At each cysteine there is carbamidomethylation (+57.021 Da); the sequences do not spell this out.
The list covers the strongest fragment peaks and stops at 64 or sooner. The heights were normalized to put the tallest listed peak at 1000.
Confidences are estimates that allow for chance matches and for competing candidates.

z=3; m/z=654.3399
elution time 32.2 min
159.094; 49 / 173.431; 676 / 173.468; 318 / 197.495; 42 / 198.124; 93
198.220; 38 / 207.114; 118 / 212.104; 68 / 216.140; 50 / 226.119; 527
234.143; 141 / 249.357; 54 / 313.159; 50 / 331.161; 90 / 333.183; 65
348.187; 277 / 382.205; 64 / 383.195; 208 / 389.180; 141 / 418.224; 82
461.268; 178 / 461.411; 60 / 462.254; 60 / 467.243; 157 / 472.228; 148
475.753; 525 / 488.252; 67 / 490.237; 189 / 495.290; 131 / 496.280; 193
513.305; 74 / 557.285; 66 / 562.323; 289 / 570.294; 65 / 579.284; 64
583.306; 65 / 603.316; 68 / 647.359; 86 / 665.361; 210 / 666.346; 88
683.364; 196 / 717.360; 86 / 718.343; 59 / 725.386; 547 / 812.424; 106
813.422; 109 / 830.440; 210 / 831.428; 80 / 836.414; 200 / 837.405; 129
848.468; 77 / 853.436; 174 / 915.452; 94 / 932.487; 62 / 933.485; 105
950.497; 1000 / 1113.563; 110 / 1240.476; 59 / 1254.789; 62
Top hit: QTIGLSTFYPQYTINSK 0.99
Molecular formula: C90H137N21O28 | Precursor error: +1.9 ppm | Bond coverage: 8 of 16 | Measured neutral mass: 1959.998 Da | Order not shown by the fragments: Q1-L5, S6-F8, T13-I14, S16-K17
Identified fragments:
ion	m/z
y2	234.143
y3	348.187
y5	562.323
y6	725.386
y7	853.436
y8	950.497
y8²⁺	475.753
y9	1113.563
y9²⁺	557.285
b5	513.305
y3-NH3	331.161
y7-NH3	836.414
y7-H2O²⁺	418.224
y8-H2O	932.487
y8-NH3²⁺	467.243
b2-H2O	212.104
b4-NH3	383.195
b5-H2O	495.290
b5-NH3	496.280
b6-NH3	583.306
b8-H2O	830.440
b8-NH3	831.428
int PQ-CO	198.124
int PQ	226.119
int PQYTI	603.316
int PQYTIN	717.360

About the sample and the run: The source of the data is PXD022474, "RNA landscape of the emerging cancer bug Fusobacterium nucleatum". The sample is from Fusobacterium nucleatum subsp. nucleatum ATCC 23726. Cleavage enzyme: trypsin. MS/MS on Orbitrap Fusion, fragmentation by HCD.